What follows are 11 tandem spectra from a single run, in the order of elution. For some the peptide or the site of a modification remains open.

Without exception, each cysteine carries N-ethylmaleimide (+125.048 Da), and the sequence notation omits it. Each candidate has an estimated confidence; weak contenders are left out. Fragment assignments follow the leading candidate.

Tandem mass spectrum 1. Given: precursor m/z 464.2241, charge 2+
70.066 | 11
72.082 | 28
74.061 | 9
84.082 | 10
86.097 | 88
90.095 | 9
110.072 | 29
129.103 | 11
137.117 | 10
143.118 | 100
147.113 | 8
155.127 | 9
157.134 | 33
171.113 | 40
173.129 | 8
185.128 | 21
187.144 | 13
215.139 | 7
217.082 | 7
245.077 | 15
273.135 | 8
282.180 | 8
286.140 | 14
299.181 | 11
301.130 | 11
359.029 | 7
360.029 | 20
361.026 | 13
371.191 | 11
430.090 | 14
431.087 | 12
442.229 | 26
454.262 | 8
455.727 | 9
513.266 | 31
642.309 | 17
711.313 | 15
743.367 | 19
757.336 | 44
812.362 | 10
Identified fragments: y1 +R[Label:13C(6)15N(4)] 185.13, y3 +AD 371.19, y4 +A 442.23, y5 +A 513.27, y6 +E 642.31, y7 +D 757.34, b2 +GL 171.11, b3 +D 286.14, a2 143.12, int(DE-CO) 217.08, int(DE) 245.08, immonium L/I 86.10
Proposed sequence: GLDEAAADR[Label:13C(6)15N(4)] (confidence 99%)

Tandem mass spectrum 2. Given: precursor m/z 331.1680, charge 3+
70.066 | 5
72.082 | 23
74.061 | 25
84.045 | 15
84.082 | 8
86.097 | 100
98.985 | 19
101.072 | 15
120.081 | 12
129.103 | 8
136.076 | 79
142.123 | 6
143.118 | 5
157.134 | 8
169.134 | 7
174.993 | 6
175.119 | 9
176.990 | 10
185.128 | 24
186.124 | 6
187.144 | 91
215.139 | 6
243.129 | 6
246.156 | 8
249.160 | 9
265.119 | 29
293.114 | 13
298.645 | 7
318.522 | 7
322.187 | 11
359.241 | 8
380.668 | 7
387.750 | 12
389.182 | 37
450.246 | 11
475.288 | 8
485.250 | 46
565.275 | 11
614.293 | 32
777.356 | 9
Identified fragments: y1 +R[Label:13C(6)15N(4)] 185.13, y2 +H 322.19, y3 +Y 485.25, y3++ 243.13, y4 +E 614.29, y5 +Y 777.36, y5++ 389.18, b2 +TI 215.14, y4-H2O++ 298.65, y5-NH3++ 380.67, a1 74.06, a2 187.14, int(YE-CO) 265.12, int(YE) 293.11, immonium E-H2O 84.05, immonium L/I 86.10, immonium Y 136.08
Proposed sequence: TIYEYHR[Label:13C(6)15N(4)] (confidence 99%)

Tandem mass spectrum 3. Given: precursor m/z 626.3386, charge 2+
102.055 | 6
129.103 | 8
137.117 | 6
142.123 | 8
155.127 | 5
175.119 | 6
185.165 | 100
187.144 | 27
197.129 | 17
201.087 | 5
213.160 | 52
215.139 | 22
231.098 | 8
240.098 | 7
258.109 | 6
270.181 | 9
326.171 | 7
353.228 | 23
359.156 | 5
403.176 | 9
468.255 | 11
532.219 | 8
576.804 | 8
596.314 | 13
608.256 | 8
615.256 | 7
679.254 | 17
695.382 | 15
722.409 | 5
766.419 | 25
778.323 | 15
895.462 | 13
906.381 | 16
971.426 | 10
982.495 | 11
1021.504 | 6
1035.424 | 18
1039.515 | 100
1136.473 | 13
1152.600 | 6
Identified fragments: y1 +K[Label:13C(6)15N(2)] 155.13, y3 +PT 353.23, y4 +D 468.26, y5 +Q 596.31, y6 +V 695.38, y7 +A 766.42, y8 +E 895.46, y9 +S 982.50, y10 +G 1039.52, y11 +L 1152.60, y11++ 576.80, b2 +VL 213.16, b3 +G 270.18, y1-H2O 137.12, y10-H2O 1021.50, a2 185.17, int(EA) 201.09, immonium E 102.06
Proposed sequence: VLGSEAVQDPTK[Label:13C(6)15N(2)] (confidence 99%)

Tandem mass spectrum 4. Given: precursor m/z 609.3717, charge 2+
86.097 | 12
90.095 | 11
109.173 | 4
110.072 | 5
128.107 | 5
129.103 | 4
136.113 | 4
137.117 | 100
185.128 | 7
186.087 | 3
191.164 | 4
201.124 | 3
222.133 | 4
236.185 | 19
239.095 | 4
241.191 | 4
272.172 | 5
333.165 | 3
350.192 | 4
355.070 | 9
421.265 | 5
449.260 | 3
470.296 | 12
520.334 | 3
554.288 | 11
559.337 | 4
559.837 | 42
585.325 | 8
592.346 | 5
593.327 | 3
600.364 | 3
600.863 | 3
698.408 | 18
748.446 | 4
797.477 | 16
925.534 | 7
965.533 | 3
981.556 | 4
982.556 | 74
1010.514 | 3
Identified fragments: y1 +R[Label:13C(6)15N(4)] 185.13, y4 +TLA 470.30, y5 +D 585.33, y6 +L 698.41, y7 +V 797.48, y8 +Q 925.53, y9 +G 982.56, y10++ +K[Label:13C(6)15N(2)] 559.84, b2 +VK[Label:13C(6)15N(2)] 236.19, b4 +GQ 421.27, b5 +V 520.33, b7 +LD 748.45, y9-NH3 965.53, prec-H2O++ 600.36, prec-NH3++ 600.86, int(GQ) 186.09, immonium L/I 86.10
Proposed sequence: VK[Label:13C(6)15N(2)]GQVLDTLAR[Label:13C(6)15N(4)] (confidence 99%)

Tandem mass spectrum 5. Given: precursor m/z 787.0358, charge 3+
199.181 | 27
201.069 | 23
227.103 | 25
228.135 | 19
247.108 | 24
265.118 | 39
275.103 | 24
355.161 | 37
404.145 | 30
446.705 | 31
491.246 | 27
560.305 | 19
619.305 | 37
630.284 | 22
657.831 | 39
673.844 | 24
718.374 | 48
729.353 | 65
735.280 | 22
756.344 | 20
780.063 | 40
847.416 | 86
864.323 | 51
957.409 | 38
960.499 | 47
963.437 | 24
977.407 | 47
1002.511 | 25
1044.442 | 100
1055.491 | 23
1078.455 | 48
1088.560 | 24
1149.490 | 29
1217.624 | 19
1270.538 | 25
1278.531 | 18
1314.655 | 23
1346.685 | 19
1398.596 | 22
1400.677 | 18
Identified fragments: y4 491.25, y5 +Q 619.31, y6 +V 718.37, y7 +E 847.42, y8 +L 960.50, y9 +Q 1088.56, y11 +PE 1314.66, y11++ 657.83, b6 630.28, b7 +V 729.35, b8 +C 957.41, b9 +S 1044.44, b11 +PE 1270.54, b12 +Q 1398.60, b13++ +L 756.34, int(PE) 227.10, int(VQ) 228.14, int(PEQ) 355.16
Proposed sequence: RAEESGVCSPEQLEVQEQSK via the M+1 peak (confidence 99%)

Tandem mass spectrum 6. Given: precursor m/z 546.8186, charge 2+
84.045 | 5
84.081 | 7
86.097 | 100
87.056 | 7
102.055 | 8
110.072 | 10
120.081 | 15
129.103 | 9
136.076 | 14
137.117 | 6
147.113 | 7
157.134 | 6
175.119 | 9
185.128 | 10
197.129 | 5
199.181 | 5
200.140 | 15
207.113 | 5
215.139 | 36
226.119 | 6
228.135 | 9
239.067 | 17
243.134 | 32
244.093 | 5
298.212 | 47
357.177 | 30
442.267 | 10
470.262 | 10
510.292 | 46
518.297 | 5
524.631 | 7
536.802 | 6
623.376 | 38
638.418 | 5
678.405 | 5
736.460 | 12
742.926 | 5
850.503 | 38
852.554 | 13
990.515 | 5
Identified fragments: y1 +R[Label:13C(6)15N(4)] 185.13, y2 +L 298.21, y4 +PD 510.29, y5 +L 623.38, y6 +I 736.46, y7 +N 850.50, b2 +LE 243.13, b3 +N 357.18, b4 +I 470.26, a2 215.14, a4 442.27, int(NI-CO) 200.14, int(NI) 228.14, int(EN) 244.09, immonium E-H2O 84.05, immonium L/I 86.10, immonium N 87.06, immonium E 102.06
Proposed sequence: LENILPDLR[Label:13C(6)15N(4)] (confidence 99%)

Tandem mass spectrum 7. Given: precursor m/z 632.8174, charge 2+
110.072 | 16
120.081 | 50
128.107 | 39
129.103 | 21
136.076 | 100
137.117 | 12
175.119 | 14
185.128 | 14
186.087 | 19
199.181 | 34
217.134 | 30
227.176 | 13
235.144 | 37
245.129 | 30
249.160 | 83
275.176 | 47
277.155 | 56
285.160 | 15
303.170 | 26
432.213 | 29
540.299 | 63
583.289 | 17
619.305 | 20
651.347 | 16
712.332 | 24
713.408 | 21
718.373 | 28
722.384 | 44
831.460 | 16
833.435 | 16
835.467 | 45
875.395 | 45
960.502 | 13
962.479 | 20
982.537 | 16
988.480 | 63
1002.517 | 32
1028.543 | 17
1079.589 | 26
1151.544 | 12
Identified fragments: y1 +R[Label:13C(6)15N(4)] 185.13, y4 +AVC 583.29, y5 +E 712.33, y6 +Y 875.40, y7 +L 988.48, y8 +Y 1151.54, b2 +IY 277.16, a2 249.16, immonium Y 136.08
Proposed sequence: IYLYEAVCR[Label:13C(6)15N(4)] (confidence 99%)

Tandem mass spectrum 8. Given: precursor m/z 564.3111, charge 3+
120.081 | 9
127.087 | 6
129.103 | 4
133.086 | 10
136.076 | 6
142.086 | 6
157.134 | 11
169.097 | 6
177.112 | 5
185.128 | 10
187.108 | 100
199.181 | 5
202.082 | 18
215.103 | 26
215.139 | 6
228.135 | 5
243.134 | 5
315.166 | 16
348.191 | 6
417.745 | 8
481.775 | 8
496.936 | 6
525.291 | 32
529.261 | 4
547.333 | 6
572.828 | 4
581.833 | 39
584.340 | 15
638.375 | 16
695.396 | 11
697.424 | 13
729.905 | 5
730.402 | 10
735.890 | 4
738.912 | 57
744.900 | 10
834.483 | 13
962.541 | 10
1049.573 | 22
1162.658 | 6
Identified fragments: y1 +R[Label:13C(6)15N(4)] 185.13, y5 584.34, y6 +L 697.42, y7 +H 834.48, y7++ 417.75, y9 +GA 962.54, y9++ 481.78, y10 +S 1049.57, y10++ 525.29, y11 +L 1162.66, y11++ 581.83, y12++ +L 638.38, y13++ +N 695.40, y14++ +S 738.91, b2 +DV 215.10, b5 +SNL 529.26, y11-H2O++ 572.83, y14-H2O++ 729.91, y14-NH3++ 730.40, b15-H2O++ 744.90, a2 187.11, int(SN) 202.08, int(LT) 215.14, int(NL) 228.14, int(SNL) 315.17
Proposed sequence: DVSNLLSGAHLTINAR[Label:13C(6)15N(4)] (confidence 99%)

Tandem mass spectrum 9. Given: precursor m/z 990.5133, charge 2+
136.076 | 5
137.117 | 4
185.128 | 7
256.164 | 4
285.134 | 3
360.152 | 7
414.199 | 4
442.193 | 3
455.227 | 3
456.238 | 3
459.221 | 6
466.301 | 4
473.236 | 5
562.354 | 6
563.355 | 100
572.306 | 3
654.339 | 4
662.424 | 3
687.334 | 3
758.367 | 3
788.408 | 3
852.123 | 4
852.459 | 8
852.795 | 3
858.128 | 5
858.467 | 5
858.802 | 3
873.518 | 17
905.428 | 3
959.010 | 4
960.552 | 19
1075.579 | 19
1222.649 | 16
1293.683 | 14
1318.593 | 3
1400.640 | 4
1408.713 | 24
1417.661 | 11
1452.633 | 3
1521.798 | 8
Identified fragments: y1 +R[Label:13C(6)15N(4)] 185.13, y2 +A 256.16, y4 +PL 466.30, y5 +P 563.36, y6 +V 662.42, y8 +PN 873.52, y9 +S 960.55, y10 +D 1075.58, y11 +F 1222.65, y12 +A 1293.68, y13 +D 1408.71, y14 +L 1521.80, b5 459.22, b6 +L 572.31, b7 +D 687.33, b8 +A 758.37, b13 1318.59, b14 +V 1417.66, y15-NH3++ 788.41, b5-NH3 442.19, b14-NH3 1400.64, int(SSNA) 360.15, int(NALD) 414.20
Proposed sequence: VSSNALDAFDSPNVPPLAR[Label:13C(6)15N(4)] (confidence 99%)

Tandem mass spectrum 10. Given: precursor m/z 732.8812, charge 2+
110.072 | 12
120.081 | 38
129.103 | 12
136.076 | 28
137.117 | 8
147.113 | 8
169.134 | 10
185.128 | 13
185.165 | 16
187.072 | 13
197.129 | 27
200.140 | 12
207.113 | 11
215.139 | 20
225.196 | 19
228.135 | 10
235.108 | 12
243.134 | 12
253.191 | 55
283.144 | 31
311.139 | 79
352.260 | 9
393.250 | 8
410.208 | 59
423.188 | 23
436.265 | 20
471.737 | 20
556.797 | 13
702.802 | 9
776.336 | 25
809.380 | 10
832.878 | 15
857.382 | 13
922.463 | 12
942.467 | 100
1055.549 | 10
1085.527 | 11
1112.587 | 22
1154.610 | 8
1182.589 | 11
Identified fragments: y1 +R[Label:13C(6)15N(4)] 185.13, y9 942.47, y9++ 471.74, y10 +I 1055.55, y11 +V 1154.61, b2 +FY 311.14, b3 +V 410.21, a2 283.14, int(GIG) 228.14, immonium F 120.08, immonium Y 136.08
Proposed sequence: FYVIPGIGNFGDR[Label:13C(6)15N(4)] (confidence 75%)

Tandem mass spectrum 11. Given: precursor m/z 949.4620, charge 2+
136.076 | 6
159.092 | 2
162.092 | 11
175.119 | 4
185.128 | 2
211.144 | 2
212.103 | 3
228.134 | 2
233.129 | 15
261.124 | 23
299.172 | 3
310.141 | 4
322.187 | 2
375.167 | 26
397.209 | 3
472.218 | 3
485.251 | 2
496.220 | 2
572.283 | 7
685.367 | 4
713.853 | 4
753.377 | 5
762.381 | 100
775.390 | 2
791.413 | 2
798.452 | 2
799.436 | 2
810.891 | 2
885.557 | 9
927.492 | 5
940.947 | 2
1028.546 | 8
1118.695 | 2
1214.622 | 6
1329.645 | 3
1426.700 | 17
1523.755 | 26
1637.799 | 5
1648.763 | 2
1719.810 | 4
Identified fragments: y1 +R 175.12, y2 +F 322.19, y3 +Y 485.25, y4 +S 572.28, y5 +L 685.37, y6 +I 798.45, y7 +E 927.49, y8 +T 1028.55, y9 +W 1214.62, y10 +D 1329.65, y11 +P 1426.70, y11++ 713.85, y12 +P 1523.76, y12++ 762.38, y13 +N 1637.80, b2 +[Delta:H(2)C(2)]-YA 261.12, b3 +N 375.17, b4 +P 472.22, y12-H2O++ 753.38, y13-NH3++ 810.89, a1 162.09, a2 233.13, prec-NH3++ 940.95, int(NP) 212.10, int(PPD) 310.14, int(PPDW) 496.22, immonium Y 136.08, immonium W 159.09
Proposed sequence: [Delta:H(2)C(2)]-YANPPDWTEILSYFR (confidence 85%)

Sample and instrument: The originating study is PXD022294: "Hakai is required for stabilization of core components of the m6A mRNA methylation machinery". Sample from Drosophila melanogaster. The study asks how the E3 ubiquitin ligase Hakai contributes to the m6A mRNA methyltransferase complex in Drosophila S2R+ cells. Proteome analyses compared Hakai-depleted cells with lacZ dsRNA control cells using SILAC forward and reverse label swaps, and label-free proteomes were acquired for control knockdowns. The sample: strain: S2R+; material: cells; silac mix: Hakai knockdown (heavy) vs lacZ control knockdown (light), forward. Protein cleavage by trypsin. Run on Q Exactive Plus, fragmented with HCD.